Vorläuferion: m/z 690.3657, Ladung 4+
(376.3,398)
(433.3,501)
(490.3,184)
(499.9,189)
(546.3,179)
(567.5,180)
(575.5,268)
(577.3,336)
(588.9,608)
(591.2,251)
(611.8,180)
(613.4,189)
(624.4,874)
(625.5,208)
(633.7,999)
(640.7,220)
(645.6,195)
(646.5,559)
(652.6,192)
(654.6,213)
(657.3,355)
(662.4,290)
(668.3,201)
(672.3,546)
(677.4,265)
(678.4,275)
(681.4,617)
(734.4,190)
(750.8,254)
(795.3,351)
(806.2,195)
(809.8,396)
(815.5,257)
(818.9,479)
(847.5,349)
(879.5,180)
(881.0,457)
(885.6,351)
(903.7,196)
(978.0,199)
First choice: [TMT6plex]-VQSLLDIMEFLDK[TMT6plex]DPEDHR (0.40); alternatively [TMT6plex]-MAVFTDVK[TMT6plex]QDNGDLM[Oxidation]ENK[TMT6plex] (0.20)
The fragments do not clearly separate these candidates.
Interpreted peaks for the leading candidate:
m/z 677.4: y9^2
m/z 815.5: y11^2 +EF
m/z 881.0: y12^2 +M
m/z 657.3: b4
m/z 885.6: b6 +LD
m/z 750.8: y10^2 or b11-H2O^2

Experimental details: The origin of the sample is Rattus norvegicus. The sample: strain: Han Wistar (RjHan:WI); time: 12 weeks on diet; diet: CDAA and CSAA animals mixed in one TMT plex. Proteins were subjected to digestion with trypsin. Peptides were fragmented with CID and the spectra were recorded on Orbitrap Fusion Lumos. The fragment scans are low resolution (about ±0.5 m/z).